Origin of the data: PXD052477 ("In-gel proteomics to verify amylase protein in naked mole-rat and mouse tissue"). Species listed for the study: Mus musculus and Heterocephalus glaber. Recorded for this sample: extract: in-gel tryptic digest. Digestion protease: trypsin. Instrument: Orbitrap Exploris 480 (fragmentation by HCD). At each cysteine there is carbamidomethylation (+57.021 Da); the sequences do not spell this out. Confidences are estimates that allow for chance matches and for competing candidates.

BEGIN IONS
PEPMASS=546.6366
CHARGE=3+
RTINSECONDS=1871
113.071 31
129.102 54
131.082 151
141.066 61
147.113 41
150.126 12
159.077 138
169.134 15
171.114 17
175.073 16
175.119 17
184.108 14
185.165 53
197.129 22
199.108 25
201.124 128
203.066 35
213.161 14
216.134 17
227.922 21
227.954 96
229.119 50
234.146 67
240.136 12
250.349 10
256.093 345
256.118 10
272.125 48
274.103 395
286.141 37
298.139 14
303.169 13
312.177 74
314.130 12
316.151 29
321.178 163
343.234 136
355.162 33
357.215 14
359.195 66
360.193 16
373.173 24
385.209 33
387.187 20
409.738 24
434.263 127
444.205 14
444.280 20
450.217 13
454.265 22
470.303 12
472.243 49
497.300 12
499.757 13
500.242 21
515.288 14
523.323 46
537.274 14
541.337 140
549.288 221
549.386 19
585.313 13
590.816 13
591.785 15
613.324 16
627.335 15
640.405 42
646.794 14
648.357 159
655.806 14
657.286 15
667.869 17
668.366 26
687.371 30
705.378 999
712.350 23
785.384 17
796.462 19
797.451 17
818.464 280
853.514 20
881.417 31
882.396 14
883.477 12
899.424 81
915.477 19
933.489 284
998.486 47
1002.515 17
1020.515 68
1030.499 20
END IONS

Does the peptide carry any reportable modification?
No, none to report.

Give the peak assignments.
129.10 = y1-18, 147.11 = y1, 286.14 = b3, 343.23 = y3, 444.28 = y4, 450.22 = b8^2+, 499.76 = b9^2+, 523.32 = y5-18, 541.34 = y5, 549.29 = b10^2+, 640.41 = y6, 657.29 = b6, 667.87 = y12-18^2+, 668.37 = y12-17^2+, 785.38 = b7, 853.51 = y8, 881.42 = b8-18, 882.40 = b8-17, 899.42 = b8, 998.49 = b9

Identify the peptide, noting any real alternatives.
{"DGLQNEKNVVPTPVK": 0.98}
Likely interfering peptide: ASDLGVDLSSK (2+), giving 159.08 = b2, 234.15 = y2, 274.10 = b3, 321.18 = y3, 387.19 = b4, 434.26 = y4, 648.36 = y6, 705.38 = y7, 818.46 = y8, 933.49 = y9